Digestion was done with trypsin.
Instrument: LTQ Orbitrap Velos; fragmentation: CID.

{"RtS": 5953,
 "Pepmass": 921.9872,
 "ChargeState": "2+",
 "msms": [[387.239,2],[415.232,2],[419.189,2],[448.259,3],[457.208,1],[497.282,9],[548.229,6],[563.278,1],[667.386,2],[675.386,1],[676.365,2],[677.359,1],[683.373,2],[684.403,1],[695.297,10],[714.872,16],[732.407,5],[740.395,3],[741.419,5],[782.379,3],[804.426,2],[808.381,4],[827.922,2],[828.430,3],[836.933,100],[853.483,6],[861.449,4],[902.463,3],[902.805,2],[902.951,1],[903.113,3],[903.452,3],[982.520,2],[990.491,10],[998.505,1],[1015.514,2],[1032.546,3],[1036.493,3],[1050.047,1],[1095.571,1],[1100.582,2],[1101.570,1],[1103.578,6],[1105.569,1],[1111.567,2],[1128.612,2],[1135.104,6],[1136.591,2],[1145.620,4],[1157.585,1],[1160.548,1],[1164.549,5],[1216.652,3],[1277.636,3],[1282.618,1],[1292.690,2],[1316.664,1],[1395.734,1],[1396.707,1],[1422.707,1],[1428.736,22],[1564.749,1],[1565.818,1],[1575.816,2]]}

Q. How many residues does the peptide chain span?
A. 17 residues long.

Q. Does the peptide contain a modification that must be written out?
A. No modifications to list.

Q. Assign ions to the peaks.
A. 387.239: a4, 415.232: b4, 448.259: y4, 457.208: int. PFPD, 675.386: y6, 683.373: int. PFPDLI, 714.872: y13^2, 732.407: y7, 740.395: b7, 827.922: y15-H2O^2, 828.430: y15-NH3^2, 836.933: y15^2, 853.483: b8, 861.449: y8, 982.520: b9, 990.491: y9, 1103.578: y10, 1111.567: b10, 1216.652: y11, 1282.618: b12, 1428.736: y13, 1565.818: b15, 1575.816: y14

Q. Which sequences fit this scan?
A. GLPFPDLIEEGNLGLMK
Certainty: 99%

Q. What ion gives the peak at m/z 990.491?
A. The m/z 990.491 peak is y9, meaning the last 9 residues (EEGNLGLMK), charge 1+.

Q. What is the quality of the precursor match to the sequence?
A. Calculated m/z 921.9871 implies an error of +0.1 ppm.

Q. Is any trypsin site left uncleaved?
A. No missed sites.

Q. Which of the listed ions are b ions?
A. b4, b7, b8, b9, b10, b12 and b15.